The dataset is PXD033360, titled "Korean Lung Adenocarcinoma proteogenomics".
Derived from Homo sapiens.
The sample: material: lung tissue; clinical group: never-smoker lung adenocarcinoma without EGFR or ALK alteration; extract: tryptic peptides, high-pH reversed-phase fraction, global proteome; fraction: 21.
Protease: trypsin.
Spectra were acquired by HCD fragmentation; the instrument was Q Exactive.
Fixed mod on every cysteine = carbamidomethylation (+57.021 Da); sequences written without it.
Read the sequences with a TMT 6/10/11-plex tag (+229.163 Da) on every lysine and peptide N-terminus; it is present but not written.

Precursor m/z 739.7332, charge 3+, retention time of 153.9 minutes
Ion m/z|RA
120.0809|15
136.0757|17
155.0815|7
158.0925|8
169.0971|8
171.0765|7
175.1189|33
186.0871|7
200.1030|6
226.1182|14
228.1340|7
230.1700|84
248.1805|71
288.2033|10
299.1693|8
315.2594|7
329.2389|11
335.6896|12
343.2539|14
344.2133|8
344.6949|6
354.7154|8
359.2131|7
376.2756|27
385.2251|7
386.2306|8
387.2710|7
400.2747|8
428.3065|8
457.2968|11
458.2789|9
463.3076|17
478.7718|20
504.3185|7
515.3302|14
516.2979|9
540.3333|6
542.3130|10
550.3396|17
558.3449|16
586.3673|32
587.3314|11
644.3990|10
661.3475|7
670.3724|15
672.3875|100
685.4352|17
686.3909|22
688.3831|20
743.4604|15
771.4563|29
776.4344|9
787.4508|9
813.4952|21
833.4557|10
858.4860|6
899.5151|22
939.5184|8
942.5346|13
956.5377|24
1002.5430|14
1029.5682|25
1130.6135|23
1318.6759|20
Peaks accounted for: y1-NH3 158.09, y1 175.12, internal QG 186.09, internal AQ 200.10, internal VQ 228.13, whole tag 230.17, y2 288.20, internal QVA 299.17, a1 315.26, b1 343.25, y3 387.27, b2 400.27, b3 457.30, y4 515.33, b4-H2O 540.33, b4 558.34, y5 586.37, b5 672.39, y6 685.44, a6 743.46, b6 771.46, y7 813.50, b7 899.52, y8 942.53, b8 956.54, y9 1029.57, y10 1130.61, y12 1318.68
Match: IGGTNVQGMTSEQVAQVLR
Match confidence: very high
PTMs: only the fixed ones | Molecular formula: C90[13C]4H162N27[15N]O31S | Share of listed intensity explained: 55% | Bonds covered: 18 of 18 | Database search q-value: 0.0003 | Measured neutral mass: 2216.178 Da